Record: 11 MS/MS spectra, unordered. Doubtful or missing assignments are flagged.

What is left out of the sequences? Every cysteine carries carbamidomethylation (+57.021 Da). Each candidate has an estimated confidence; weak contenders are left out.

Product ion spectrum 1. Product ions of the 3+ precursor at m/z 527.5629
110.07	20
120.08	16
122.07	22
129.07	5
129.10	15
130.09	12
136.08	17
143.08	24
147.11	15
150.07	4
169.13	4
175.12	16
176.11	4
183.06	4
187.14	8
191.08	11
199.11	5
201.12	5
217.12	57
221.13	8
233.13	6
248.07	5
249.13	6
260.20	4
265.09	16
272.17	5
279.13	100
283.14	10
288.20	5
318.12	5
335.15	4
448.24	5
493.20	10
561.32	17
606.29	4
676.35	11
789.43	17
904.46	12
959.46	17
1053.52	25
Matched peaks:
- y1 +K, 147.11
- y2 +L, 260.20
- y1-H2O, 129.10
- y1-NH3, 130.09
- a2, 191.08
- immonium H, 110.07
Assignment: SMM(+15.99)LTDCHDDVLK, probability 45%; or SM(+15.99)MLTDCHDDVLK, probability 15%; or something else, probability 40%
Same sequence; the site is what is uncertain.

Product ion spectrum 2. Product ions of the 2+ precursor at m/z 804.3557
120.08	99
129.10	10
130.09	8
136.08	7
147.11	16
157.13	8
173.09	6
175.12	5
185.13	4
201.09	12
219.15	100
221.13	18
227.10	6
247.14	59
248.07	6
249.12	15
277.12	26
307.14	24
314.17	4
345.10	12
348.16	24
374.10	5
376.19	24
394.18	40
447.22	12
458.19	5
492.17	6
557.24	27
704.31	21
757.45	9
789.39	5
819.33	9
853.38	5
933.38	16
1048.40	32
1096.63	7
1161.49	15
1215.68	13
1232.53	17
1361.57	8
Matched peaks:
- y1 +K, 147.11
- y2 +C, 307.14
- y3 +S, 394.18
- y4 +Y, 557.24
- y5 +F, 704.31
- y6 +D, 819.33
- y7 +N, 933.38
- y8 +D, 1048.40
- y9 +I, 1161.49
- y10 +A, 1232.53
- y11 +E, 1361.57
- b2 +VF, 247.14
- b3 +E, 376.19
- b4 +A, 447.22
- y1-H2O, 129.10
- y1-NH3, 130.09
- y7-H2O 2+, 458.19
- a2, 219.15
- int AI-CO, 157.13
- int EA-CO, 173.09
- int AI, 185.13
- int EA, 201.09
- int SC, 248.07
- int FE-CO, 249.12
- int FE, 277.12
- int EAI, 314.17
- int DND, 345.10
- int FEA, 348.16
- int DNDF, 492.17
- immonium F, 120.08
- immonium Y, 136.08
Assignment: VFEAIDNDFYSCK, probability 99%
Mods: only the fixed ones
Chemical formula: C72H102N16O24S
Monoisotopic mass: 1606.6974 Da
Backbone bonds with an ion: 11 of 12

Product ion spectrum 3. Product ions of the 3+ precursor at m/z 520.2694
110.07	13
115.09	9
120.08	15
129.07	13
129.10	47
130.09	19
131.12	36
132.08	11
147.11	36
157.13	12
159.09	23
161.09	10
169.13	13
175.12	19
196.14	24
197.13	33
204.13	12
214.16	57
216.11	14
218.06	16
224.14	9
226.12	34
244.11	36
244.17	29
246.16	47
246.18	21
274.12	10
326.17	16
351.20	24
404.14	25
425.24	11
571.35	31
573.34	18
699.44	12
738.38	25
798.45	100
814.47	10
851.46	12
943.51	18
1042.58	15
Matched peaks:
- y1 +K, 147.11
- y2 +V, 246.18
- y5 +PVE, 571.35
- y6 +K, 699.44
- y7 +D, 814.47
- y8 +E, 943.51
- y9 +V, 1042.58
- b2 +LC, 274.12
- y1-H2O, 129.10
- y1-NH3, 130.09
- int PVE, 326.17
- int CGW, 404.14
- int PVEV, 425.24
- immonium W, 159.09
Assignment: LCGWVEDKPVEVK, probability 99%
Mods: only the fixed ones
Chemical formula: C70H111N17O21S
Monoisotopic mass: 1557.7861 Da
Backbone bonds with an ion: 8 of 12

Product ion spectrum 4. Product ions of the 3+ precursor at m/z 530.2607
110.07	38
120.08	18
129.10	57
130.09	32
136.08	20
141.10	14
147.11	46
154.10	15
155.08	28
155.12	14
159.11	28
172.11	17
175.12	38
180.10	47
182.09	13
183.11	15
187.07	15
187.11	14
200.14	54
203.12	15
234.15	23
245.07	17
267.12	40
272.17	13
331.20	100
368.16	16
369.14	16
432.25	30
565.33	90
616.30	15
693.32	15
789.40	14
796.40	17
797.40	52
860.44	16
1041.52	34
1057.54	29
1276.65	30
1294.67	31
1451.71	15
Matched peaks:
- y1 +R, 175.12
- y2 +P, 272.17
- y4 +HR, 565.33
- y11, 1294.67
- y11-H2O, 1276.65
- a2, 267.12
- immonium H, 110.07
- immonium F, 120.08
Assignment: M(+15.99)FSVNQSVDHRPR, probability 90%
Mods: oxidation on M1
Chemical formula: C66H105N23O21S
Monoisotopic mass: 1587.7576 Da
Backbone bonds with an ion: 4 of 12

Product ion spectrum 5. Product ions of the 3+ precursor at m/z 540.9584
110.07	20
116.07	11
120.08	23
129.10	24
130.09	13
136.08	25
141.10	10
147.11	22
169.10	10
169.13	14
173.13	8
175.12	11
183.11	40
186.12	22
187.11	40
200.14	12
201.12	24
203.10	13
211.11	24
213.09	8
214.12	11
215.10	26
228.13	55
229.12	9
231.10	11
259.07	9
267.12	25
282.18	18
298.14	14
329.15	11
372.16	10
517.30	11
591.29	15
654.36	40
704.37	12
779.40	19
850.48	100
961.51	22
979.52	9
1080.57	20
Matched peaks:
- y1 +K, 147.11
- y4 +EQL, 517.30
- y5 +H, 654.36
- y7 +PV, 850.48
- y8 +E, 979.52
- y9 +T, 1080.57
- b2 +LN, 228.13
- y1-H2O, 129.10
- y1-NH3, 130.09
- y8-H2O, 961.51
- b2-NH3, 211.11
- a2, 200.14
- int VT-CO, 173.13
- int VT-H2O, 183.11
- int NV-CO, 186.12
- int VD-CO, 187.11
- int VT, 201.12
- int TE-CO, 203.10
- int TE-H2O, 213.09
- int NV, 214.12
- int VD, 215.10
- int TE, 231.10
- int NVD, 329.15
- int PVHEQ, 591.29
- int PVHEQL, 704.37
- immonium H, 110.07
Assignment: LNVDVTEPVHEQLK, probability 99%
Mods: none
Chemical formula: C71H117N19O24
Monoisotopic mass: 1619.8519 Da
Backbone bonds with an ion: 7 of 13

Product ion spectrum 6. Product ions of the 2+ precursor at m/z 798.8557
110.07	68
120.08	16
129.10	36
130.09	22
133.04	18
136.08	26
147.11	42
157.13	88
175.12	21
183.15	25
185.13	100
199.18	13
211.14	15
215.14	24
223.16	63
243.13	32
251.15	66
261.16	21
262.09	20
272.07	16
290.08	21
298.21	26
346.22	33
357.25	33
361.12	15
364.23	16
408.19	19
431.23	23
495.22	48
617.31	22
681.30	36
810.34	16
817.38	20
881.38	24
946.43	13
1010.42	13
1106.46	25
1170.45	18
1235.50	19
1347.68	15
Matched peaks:
- y1 +K, 147.11
- y2 +N, 261.16
- y3 +M(+15.99), 408.19
- y4 +S, 495.22
- y5 +W, 681.30
- y6 +E, 810.34
- y7 +A, 881.38
- y8 +E, 1010.42
- y9 +C, 1170.45
- b2 +AL, 185.13
- b3 +L, 298.21
- y1-H2O, 129.10
- y1-NH3, 130.09
- y4-CH4SO, 431.23
- y5-CH4SO, 617.31
- y7-CH4SO, 817.38
- y8-CH4SO, 946.43
- y9-CH4SO, 1106.46
- y10-CH4SO, 1235.50
- a2, 157.13
- int CEA, 361.12
- immonium C(cam), 133.04
Assignment: ALLECEAEWSM(+15.99)NK, probability 99%
Mods: oxidation on M11
Chemical formula: C67H105N17O24S2
Monoisotopic mass: 1595.6960 Da
Backbone bonds with an ion: 11 of 12

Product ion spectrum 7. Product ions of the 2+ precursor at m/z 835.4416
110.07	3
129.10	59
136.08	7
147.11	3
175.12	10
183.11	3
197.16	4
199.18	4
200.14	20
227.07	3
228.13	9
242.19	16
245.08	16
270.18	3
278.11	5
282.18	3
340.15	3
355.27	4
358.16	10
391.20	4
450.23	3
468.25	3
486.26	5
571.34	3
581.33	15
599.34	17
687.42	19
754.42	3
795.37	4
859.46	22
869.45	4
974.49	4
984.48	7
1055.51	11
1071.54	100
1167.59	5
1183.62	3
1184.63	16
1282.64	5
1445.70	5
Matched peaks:
- y1 +R, 175.12
- y6, 687.42
- y8 +GD, 859.46
- y9 +D, 974.49
- y10 +P, 1071.54
- y11 +I, 1184.63
- b2 +ED, 245.08
- b3 +L, 358.16
- b4 +K, 486.26
- b5 +I, 599.34
- y11-NH3, 1167.59
- b2-H2O, 227.07
- b3-H2O, 340.15
- b4-H2O, 468.25
- b5-H2O, 581.33
- a5, 571.34
- int LK, 242.19
- int LKI, 355.27
Assignment: EDLKIPDGDLGTQLR, probability 99%
Mods: none
Chemical formula: C71H120N20O26
Monoisotopic mass: 1668.8683 Da
Backbone bonds with an ion: 8 of 14

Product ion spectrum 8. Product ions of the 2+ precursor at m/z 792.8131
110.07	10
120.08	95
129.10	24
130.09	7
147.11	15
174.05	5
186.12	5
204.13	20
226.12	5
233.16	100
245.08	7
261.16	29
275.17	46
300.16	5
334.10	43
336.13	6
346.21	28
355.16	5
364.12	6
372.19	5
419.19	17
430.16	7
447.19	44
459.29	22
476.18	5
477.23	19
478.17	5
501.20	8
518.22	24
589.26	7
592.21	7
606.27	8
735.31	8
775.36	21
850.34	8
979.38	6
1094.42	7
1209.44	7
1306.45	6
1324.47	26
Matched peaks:
- y1 +K, 147.11
- y4 +SEN, 477.23
- y5 +E, 606.27
- y6 +E, 735.31
- y7 +D, 850.34
- y8 +E, 979.38
- y9 +D, 1094.42
- y10 +D, 1209.44
- b2 +FI, 261.16
- b11, 1324.47
- y1-H2O, 129.10
- y1-NH3, 130.09
- y3-H2O, 372.19
- b11-H2O, 1306.45
- a2, 233.16
- int DE, 245.08
- immonium F, 120.08
Assignment: FIDDDEDEESENK, probability 99%
Mods: none
Chemical formula: C64H93N15O32
Monoisotopic mass: 1583.6111 Da
Backbone bonds with an ion: 10 of 12

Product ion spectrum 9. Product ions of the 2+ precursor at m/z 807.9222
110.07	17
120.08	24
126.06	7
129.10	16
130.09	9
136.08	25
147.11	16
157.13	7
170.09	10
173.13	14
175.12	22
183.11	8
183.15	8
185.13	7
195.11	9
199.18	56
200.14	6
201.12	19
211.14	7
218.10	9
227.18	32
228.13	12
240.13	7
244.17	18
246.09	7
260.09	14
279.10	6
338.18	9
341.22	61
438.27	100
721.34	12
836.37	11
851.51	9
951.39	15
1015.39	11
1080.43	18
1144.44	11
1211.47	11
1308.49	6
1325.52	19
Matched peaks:
- y1 +K, 147.11
- y2 +P, 244.17
- y3 +P, 341.22
- y4 +P, 438.27
- y8, 851.51
- b2 +LS, 201.12
- y1-H2O, 129.10
- y1-NH3, 130.09
- b2-H2O, 183.11
- b3-H2O, 240.13
- a2, 173.13
- int LP-CO, 183.15
- int PP, 195.11
- int IN-CO, 200.14
- int LP, 211.14
- int IN, 228.13
- int SGD, 260.09
- int DY, 279.10
- immonium Y, 136.08
Assignment: LSGDYDINSVLPPPK, probability 90%
Mods: none
Chemical formula: C73H115N17O24
Monoisotopic mass: 1613.8301 Da
Backbone bonds with an ion: 6 of 14

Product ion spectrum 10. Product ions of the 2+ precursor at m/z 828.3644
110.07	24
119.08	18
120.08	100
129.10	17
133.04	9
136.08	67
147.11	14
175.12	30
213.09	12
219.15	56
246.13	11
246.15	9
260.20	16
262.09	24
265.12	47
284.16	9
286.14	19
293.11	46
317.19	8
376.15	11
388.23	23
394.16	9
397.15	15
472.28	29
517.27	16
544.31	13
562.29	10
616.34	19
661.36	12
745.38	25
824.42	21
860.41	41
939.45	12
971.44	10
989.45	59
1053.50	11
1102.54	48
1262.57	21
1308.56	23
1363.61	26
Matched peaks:
- y1 +R, 175.12
- y2 +A, 246.15
- y3 +A, 317.19
- y4 +A, 388.23
- y5 +E, 517.27
- y6 +V, 616.34
- y7 +E, 745.38
- y8 +D, 860.41
- y9 +E, 989.45
- y10 +L, 1102.54
- y11 +C, 1262.57
- y12 +T, 1363.61
- b2 +YE, 293.11
- b3 +T, 394.16
- y9-H2O, 971.44
- b3-H2O, 376.15
- a2, 265.12
- int TC, 262.09
- immonium C(cam), 133.04
- immonium Y, 136.08
Assignment: YETCLEDEVEAAAR, probability 99%
Mods: only the fixed ones
Chemical formula: C68H106N18O28S
Monoisotopic mass: 1654.7145 Da
Backbone bonds with an ion: 12 of 13

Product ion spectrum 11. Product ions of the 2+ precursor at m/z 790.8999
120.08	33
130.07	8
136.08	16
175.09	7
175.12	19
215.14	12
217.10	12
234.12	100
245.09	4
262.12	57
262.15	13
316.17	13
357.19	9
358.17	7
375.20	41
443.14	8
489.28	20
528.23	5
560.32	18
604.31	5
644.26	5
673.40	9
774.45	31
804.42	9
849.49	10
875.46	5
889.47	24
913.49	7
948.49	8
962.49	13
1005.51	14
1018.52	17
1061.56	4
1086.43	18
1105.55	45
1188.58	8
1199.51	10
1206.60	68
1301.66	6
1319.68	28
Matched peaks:
- y1 +R, 175.12
- y2 +S, 262.15
- y4 +NI, 489.28
- y5 +A, 560.32
- y6 +L, 673.40
- y7 +T, 774.45
- y8 +D, 889.47
- y9 +E, 1018.52
- y10 +S, 1105.55
- y11 +T, 1206.60
- y12 +L, 1319.68
- b2 +NF, 262.12
- b3 +L, 375.20
- y11-H2O, 1188.58
- b2-NH3, 245.09
- b3-H2O, 357.19
- b3-NH3, 358.17
- a2, 234.12
- int LT, 215.14
- immonium F, 120.08
Assignment: NFLTSEDTLANISR, probability 99%
Mods: none
Chemical formula: C67H109N19O25
Monoisotopic mass: 1579.7842 Da
Backbone bonds with an ion: 11 of 13

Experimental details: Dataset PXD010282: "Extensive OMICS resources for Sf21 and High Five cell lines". Organisms in this study: Spodoptera frugiperda and Trichoplusia ni. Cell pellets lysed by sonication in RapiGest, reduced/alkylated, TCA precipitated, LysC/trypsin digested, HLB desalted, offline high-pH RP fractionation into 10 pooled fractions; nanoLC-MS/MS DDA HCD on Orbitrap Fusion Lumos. Digest: trypsin. Where isotope peaks gave a fragment's charge, it was converted to its singly charged m/z.